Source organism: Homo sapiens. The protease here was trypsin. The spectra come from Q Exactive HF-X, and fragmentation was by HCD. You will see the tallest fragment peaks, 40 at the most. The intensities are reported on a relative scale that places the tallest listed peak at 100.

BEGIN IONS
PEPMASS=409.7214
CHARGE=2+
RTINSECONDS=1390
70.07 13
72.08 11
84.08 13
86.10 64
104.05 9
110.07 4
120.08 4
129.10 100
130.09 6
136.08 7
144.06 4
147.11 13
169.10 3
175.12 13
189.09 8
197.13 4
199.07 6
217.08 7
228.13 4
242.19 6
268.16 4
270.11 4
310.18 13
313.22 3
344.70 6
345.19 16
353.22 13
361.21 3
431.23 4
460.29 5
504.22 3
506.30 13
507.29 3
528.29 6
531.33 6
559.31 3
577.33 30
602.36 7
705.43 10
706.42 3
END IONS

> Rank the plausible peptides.
DTAAVVSR (confidence 99%)

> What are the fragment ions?
175.12 → y1
460.29 → y4
531.33 → y5
602.36 → y6
217.08 → b2
199.07 → b2-H2O
270.11 → b3-H2O
189.09 → a2
72.08 → imm V

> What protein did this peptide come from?
Rab11 family-interacting protein 1 (RAB11FIP1, Q6WKZ4), residues 490 to 497.

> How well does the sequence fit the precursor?
theoretical_mz=409.7220; error=-1.4 ppm.

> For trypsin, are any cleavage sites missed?
None were missed.